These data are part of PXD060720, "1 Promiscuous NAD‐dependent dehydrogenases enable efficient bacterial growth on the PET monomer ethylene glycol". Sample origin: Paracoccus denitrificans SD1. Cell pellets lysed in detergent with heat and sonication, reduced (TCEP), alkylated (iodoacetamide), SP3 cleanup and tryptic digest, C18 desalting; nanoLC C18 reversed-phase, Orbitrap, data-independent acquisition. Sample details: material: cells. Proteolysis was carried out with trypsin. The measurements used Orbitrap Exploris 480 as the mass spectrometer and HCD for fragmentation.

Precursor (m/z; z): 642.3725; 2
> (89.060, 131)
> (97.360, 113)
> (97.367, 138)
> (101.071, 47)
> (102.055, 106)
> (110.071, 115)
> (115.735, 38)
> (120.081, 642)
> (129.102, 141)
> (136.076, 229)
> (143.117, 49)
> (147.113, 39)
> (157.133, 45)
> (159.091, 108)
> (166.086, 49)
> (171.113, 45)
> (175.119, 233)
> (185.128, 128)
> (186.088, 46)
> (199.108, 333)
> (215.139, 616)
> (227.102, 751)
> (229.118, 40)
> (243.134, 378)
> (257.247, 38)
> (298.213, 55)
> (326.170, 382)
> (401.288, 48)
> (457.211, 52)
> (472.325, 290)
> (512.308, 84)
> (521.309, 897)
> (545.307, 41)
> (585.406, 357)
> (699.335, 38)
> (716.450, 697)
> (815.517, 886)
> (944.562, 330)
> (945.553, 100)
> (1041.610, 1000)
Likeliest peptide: IEPEVMIALLR
Reliability: 0.99
Chemical formula: C58H102N14O16S
Monoisotopic mass: 1282.7319 Da
Mass error: -1.1 ppm
Intensity explained: 79%
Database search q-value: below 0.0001
Source protein: DNA polymerase III subunit gamma/tau (dnaX, A1B872)
Species: Paracoccus denitrificans
Residues whose order the peaks leave open: I1-E2
Ions assigned:
y9: 1041.610
y9^2+: 521.309
y7: 815.517
internal-EP: 227.102
y6: 716.450
a2: 215.139
internal-PEV: 326.170
b2: 243.134
y5: 585.406
internal-EP-CO: 199.108
y8: 944.562
y4: 472.325
y1: 175.119
internal-IA: 185.128
imm. E: 102.055
y9-H2O^2+: 512.308
internal-IAL: 298.213
internal-PEVM: 457.211
y3: 401.288
internal-IA-CO: 157.133
internal-EV: 229.118
b6: 699.335